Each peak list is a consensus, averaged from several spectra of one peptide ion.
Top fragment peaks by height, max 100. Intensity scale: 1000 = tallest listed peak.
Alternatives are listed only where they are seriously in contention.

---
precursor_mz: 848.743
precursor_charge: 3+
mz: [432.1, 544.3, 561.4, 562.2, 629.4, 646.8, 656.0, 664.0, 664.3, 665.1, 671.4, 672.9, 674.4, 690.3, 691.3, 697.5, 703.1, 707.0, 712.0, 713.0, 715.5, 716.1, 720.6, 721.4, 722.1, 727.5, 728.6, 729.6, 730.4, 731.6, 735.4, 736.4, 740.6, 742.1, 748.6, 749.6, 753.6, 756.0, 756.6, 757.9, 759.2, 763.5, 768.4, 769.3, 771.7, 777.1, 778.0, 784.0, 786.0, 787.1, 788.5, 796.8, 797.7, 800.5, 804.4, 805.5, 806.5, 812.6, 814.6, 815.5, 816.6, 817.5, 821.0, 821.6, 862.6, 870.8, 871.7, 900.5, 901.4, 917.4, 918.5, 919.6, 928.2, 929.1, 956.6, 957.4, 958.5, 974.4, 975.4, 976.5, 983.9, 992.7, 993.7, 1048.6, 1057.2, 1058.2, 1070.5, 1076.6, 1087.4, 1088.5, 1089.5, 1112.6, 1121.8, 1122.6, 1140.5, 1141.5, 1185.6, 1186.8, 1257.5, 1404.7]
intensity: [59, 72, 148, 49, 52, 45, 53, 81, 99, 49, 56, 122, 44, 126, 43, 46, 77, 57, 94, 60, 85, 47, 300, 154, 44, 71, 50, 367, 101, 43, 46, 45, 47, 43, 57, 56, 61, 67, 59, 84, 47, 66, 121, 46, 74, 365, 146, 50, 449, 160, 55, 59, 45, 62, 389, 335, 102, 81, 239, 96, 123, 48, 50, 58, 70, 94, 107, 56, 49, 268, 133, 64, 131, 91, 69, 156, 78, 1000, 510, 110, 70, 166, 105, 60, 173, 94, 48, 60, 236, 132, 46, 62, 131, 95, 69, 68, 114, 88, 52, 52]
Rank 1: IHNGDM(ox)QQTVFGILGINEEEQR
Confidence: confident
PTMs: oxidation on M6
Molecular formula: C107H170N32O38S
Backbone bonds with an ion: 12 of 21
Species: Escherichia coli
Residues the ladder does not order: I1-V10
Fragment annotation:
974.4 y8
975.4 y8+i
786.0 b14(2+)
804.4 y6
729.6 b13(2+)
777.1 b14-18(2+)
720.6 b13-18(2+)
917.4 y7
814.6 b15(2+)
1087.4 y9
1057.2 b19(2+)
992.7 b18(2+)
957.4 y8-17
561.4 y4
918.5 y7+i
1088.5 y9+i
928.2 b17(2+)
1121.8 b20(2+)
690.3 y5
672.9 b12(2+)
1185.6 b21(2+)
870.8 b16(2+)
664.0 b12-18(2+)
958.5 y8-17+i
1140.5 b10
432.1 y3
629.4 y11(2+)
1257.5 y11
1404.7 y12
1070.5 y9-17
691.3 y5+i

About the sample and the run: organism=Escherichia coli. Precursor fragmentation: CID. The fragment scans are low resolution (about ±0.5 m/z).